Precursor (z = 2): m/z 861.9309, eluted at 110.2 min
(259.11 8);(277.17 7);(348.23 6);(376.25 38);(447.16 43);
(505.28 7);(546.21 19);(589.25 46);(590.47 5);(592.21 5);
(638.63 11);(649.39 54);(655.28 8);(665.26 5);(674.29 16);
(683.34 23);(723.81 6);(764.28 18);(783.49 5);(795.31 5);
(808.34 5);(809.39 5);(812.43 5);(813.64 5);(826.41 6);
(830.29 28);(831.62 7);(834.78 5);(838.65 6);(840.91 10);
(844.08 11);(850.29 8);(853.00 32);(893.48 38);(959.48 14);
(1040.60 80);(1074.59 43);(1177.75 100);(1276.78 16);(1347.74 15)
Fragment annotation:
mz,ion
505.28,y2 +EK[+229.1629]
592.21,y3 +S
649.39,y4 +G
764.28,y5 +D
893.48,y6 +E
1040.60,y7 +F
1177.75,y8 +H
589.25,y8(2+)
1276.78,y9 +V
638.63,y9(2+)
1347.74,y10 +A
723.81,y11(2+) +V
277.17,b2 +[+42.0106]-SF
447.16,b4 +VA
546.21,b5 +V
683.34,b6 +H
830.29,b7 +F
959.48,b8 +E
1074.59,b9 +D
259.11,b2-H2O
812.43,b7-H2O
348.23,a3
655.28,a6
376.25,b3 or y1
674.29,y10(2+) or b12(2+)
853.00,prec-H2O(2+)
Candidate sequences:
- [+42.0106]-SFVAVHFEDGSEK[+229.1629] (0.99)
Chemical formula: C75[13C]4H116N17[15N]O25; Precursor mass error: +0.5 ppm; Matched intensity: 89%; From protein: FERM domain-containing protein (PAPYR_3103, A0ABQ8UT07); Protein positions: 2-14; Taxon: Paratrimastix pyriformis; Residues whose order the peaks leave open: S1-F2, E12-K13

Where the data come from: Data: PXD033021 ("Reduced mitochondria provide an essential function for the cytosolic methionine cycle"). The sample under study is from Paratrimastix pyriformis. Experimental condition: material: cells; tmt channels: differential centrifugation subcellular fractions (LOPIT). Digestion enzyme: trypsin. Fragment spectra were generated by CID and measured on Orbitrap Fusion. Fragment tolerance: 0.5 m/z.